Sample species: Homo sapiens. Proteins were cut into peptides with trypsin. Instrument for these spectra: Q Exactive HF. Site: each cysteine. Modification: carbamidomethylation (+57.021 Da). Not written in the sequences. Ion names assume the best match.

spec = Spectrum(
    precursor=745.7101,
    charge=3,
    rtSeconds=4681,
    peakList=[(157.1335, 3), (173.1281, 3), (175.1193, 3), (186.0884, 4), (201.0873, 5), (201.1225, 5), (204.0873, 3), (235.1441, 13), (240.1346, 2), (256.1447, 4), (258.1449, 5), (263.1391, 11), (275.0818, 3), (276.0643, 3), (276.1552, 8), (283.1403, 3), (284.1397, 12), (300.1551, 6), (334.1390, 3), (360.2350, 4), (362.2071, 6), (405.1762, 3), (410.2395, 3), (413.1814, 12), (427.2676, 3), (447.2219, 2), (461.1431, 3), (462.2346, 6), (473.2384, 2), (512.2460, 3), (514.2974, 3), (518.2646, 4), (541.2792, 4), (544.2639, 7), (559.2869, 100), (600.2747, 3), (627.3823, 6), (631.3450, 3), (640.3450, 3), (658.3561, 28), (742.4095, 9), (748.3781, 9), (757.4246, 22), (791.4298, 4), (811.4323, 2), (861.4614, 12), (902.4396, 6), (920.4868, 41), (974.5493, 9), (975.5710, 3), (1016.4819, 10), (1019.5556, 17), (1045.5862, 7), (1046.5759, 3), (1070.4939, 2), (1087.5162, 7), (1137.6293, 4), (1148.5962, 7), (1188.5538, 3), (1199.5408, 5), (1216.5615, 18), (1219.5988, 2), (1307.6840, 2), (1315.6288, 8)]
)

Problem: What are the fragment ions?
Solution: y4 559.2869 | y7 920.4868 | y5 658.3561 | y6 757.4246 | b11 1216.5615 | y8 1019.5556 | internal-VY-CO 235.1441 | internal-PWE 413.1814 | internal-PW 284.1397 | internal-VY 263.1391 | b9 1016.4819 | b7 742.4095 | y2 276.1552 | b12 1315.6288 | b10++ 544.2639 | y9 1148.5962 | b10 1087.5162 | b6 627.3823 | y3 462.2346 | internal-AEV 300.1551 | b8 902.4396 | internal-VYV 362.2071 | internal-AE 201.0873 | internal-SL 201.1225 | y2-H2O 258.1449 | b11-NH3 1199.5408 | internal-PW-CO 256.1447 | internal-GQ 186.0884 | y4-H2O 541.2792 | b4 427.2676 | internal-CN 275.0818 | internal-SL-CO 173.1281 | internal-DC 276.0643 | b4-NH3 410.2395 | b5 514.2974 | internal-DCNA 461.1431 | y5-H2O 640.3450 | b11-NH3++ 600.2747 | b10-NH3 1070.4939

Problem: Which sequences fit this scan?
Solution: KLGQSLDCNAEVYVVPWEK
Conf.: 0.99

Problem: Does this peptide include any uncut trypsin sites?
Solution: Total missed: 1 (after K1).

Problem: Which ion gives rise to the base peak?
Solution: The ion y4 gives the peak at m/z 559.2869; it corresponds to the last 4 residues (PWEK), charge 1+.

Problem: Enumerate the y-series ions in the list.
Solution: y2, y3, y4, y5, y6, y7, y8 and y9.